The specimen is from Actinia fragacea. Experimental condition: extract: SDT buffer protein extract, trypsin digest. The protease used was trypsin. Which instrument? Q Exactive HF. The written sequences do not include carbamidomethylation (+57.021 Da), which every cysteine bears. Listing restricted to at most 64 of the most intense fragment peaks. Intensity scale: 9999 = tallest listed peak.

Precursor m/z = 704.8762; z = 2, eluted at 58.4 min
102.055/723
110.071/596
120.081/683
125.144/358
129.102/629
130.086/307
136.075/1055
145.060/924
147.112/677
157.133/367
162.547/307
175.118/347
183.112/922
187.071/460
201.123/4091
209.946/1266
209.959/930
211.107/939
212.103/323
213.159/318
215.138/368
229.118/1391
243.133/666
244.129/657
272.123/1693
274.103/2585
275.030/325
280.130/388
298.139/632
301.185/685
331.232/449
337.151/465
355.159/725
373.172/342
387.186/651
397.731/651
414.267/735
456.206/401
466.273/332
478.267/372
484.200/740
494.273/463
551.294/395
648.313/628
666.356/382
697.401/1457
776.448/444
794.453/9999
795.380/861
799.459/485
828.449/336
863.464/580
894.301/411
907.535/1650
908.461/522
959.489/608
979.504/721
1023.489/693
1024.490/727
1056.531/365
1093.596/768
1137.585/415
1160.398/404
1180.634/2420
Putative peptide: EVSGELPPWLGPK
Reliability: firm
Mods: none; Monoisotopic mass: 1407.7398 Da; Precursor error: -1.4 ppm; Cleavages seen: 9 of 12; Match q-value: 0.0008
Assigned peaks: 102.055 [a1], 129.102 [y1-H2O], 130.086 [y1-NH3], 145.060 [internal SG], 147.112 [y1], 187.071 [internal GE], 201.123 [a2], 211.107 [b2-H2O], 215.138 [internal EL-CO], 229.118 [b2], 243.133 [internal EL], 244.129 [internal VSG], 274.103 [internal SGE], 298.139 [b3-H2O], 301.185 [y3], 355.159 [b4-H2O], 373.172 [b4], 387.186 [internal SGEL], 397.731 [y7(2+)], 414.267 [y4], 484.200 [b5-H2O], 494.273 [internal LPPW], 551.294 [internal PPWLG], 697.401 [y6], 794.453 [y7], 907.535 [y8], 1093.596 [y10], 1180.634 [y11]